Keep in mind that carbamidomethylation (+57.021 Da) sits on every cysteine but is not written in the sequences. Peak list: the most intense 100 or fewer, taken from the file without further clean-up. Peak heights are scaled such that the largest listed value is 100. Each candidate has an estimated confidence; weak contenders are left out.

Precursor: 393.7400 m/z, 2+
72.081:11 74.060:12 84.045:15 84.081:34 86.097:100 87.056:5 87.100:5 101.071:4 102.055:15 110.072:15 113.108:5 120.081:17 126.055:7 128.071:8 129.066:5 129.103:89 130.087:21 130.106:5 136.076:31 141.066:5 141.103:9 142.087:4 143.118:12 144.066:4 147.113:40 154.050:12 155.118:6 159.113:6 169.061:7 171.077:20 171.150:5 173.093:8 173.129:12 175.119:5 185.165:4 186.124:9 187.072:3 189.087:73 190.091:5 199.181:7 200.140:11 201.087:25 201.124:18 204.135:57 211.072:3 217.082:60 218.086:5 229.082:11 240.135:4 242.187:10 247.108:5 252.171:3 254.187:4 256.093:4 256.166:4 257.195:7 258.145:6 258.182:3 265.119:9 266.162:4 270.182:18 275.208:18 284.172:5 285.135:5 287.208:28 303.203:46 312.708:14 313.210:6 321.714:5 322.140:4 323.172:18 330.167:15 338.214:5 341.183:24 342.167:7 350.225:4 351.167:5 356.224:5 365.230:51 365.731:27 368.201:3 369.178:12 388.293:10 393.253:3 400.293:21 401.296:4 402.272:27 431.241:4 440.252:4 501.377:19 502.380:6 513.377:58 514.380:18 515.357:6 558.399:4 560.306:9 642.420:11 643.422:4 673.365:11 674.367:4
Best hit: GLVN(deam)VVGK, 99%
Calculated monoisotopic mass: 785.4647 Da
Precursor error: +0.9 ppm
Matched intensity: 39%
Cleavages seen: 6 of 7
What each peak is:
147.11,y1
204.14,y2
303.20,y3
402.27,y4
365.23,y7^2
270.18,b3
129.10,y1-H2O
130.09,y1-NH3
186.12,y2-H2O
252.17,b3-H2O
143.12,a2
242.19,a3
256.17,int(VVG)
72.08,imm V
84.08,imm K-NH3
86.10,imm L/I
87.10,imm L/I isotope
130.11,y1-H2O isotope
365.73,y7^2 isotope

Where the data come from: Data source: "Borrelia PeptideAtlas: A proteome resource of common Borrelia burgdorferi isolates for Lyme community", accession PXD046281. Taxonomy: Borreliella burgdorferi. Sample conditions: run type: fraction series; strain: B31-5A4; extract: total proteome, high pH reversed-phase fractionation; fraction: fraction 8.